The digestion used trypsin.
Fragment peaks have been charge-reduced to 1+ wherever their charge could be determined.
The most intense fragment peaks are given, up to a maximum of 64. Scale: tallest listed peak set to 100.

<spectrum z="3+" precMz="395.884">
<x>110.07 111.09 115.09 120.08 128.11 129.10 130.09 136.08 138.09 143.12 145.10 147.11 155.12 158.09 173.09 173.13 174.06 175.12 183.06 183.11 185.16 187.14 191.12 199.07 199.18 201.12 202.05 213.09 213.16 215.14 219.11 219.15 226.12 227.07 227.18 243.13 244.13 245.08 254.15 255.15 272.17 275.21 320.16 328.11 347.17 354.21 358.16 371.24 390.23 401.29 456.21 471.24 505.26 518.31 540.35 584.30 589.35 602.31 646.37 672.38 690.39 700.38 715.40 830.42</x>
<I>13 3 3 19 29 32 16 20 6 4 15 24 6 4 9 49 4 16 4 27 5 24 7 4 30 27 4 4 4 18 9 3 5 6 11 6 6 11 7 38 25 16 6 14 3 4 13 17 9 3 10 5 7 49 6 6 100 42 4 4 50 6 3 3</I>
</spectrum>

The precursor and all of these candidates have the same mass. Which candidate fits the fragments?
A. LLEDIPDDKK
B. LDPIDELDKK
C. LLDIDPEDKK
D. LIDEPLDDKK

A, LLEDIPDDKK.

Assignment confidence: 0.99
Fragment matches:
mz,ion
602.31,y5
129.10,y1-18
199.18,a2
147.11,y1
130.09,y1-17
275.21,y2
227.18,b2
390.23,y3
505.26,y4
584.30,y5-18
244.13,y4-18^2
471.24,b4
715.40,y6
830.42,y7